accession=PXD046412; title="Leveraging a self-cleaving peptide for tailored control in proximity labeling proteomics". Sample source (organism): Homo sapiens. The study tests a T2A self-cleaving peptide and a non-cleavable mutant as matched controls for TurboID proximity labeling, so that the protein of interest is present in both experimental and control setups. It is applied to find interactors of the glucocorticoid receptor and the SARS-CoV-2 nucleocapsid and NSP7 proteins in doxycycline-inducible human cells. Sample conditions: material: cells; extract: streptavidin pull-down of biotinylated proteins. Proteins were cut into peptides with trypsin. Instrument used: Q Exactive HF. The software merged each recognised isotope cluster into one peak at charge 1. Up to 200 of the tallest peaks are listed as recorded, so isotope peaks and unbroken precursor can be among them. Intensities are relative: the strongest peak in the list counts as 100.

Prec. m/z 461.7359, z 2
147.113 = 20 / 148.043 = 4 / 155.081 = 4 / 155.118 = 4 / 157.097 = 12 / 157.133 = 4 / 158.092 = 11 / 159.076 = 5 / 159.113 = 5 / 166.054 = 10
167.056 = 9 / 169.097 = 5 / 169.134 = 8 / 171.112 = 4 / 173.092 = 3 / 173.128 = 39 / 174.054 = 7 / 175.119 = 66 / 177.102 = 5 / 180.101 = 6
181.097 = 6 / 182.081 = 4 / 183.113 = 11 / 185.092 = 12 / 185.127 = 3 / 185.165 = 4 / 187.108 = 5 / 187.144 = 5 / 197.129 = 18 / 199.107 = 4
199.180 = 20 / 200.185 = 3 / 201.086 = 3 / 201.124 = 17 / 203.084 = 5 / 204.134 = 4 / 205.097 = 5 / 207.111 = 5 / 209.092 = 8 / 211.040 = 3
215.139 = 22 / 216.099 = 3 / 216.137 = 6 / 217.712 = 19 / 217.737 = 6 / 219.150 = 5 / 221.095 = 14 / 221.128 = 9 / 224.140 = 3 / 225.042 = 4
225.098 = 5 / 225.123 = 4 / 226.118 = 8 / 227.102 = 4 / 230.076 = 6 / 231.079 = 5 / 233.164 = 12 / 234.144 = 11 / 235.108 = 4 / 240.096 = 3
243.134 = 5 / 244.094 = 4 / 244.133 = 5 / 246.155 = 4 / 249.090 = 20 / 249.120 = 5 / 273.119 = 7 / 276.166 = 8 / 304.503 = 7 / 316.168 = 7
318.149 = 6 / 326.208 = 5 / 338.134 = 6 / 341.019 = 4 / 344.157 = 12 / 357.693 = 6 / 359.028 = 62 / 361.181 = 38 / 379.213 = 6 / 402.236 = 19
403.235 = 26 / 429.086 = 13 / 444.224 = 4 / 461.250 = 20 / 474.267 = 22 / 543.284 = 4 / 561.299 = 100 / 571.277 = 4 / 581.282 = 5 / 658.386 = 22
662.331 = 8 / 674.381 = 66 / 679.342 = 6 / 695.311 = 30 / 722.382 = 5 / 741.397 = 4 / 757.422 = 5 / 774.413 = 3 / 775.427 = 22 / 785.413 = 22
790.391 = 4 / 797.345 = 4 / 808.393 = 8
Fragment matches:
175.119: y1
361.181: y3
474.267: y4
561.299: y5
674.381: y6
775.427: y7
249.090: b2
158.092: y1-NH3
273.119: y2-NH3
543.284: y5-H2O
757.422: y7-H2O
379.213: y7-H2O++
185.092: b2-CH4SO
221.095: a2
Candidate sequences: {"M(ox)TLSLADR": "high"}
Calculated mass: 921.4590 Da | Mass error: -1.9 ppm | Intensity explained: 34% | Backbone bonds with an ion: 6 of 7 | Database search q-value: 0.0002 | Protein match: RNA polymerase-associated protein LEO1 (LEO1, Q8WVC0) | Species: Homo sapiens | Measured neutral mass: 921.457 Da